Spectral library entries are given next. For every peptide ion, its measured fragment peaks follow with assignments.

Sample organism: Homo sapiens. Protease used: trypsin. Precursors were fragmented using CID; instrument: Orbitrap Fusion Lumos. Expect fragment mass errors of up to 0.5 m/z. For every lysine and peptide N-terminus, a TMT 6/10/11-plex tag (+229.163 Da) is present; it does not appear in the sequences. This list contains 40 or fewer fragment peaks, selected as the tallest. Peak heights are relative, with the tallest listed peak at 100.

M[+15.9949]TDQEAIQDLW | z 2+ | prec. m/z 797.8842
244.18 6
318.14 2 y(2)
357.11 10
428.00 2
433.10 2 y(3)
461.12 4 b(2)-NH3
517.53 18
518.21 3
542.98 4
561.14 11 y(4)
562.15 2 y(4) isotope
581.79 10
630.17 8
630.94 2
639.35 100
640.52 2
655.13 2
674.23 5 y(5)
681.66 4
682.50 3
686.92 11
695.88 80
704.62 7
721.10 2 b(4)
745.13 3 y(6)
765.43 2
780.04 4
785.89 5
788.87 9 precursor-H2O++
850.20 7 b(5)
851.13 2 b(5) isotope
921.21 14 b(6)
922.27 5 b(6) isotope
1016.30 2 b(7)-H2O
1034.33 51 b(7)
1035.52 17 b(7) isotope
1162.32 9 b(8)
1163.32 2 b(8) isotope
1277.32 9 b(9)
1278.25 4 b(9) isotope
ID confidence: 99%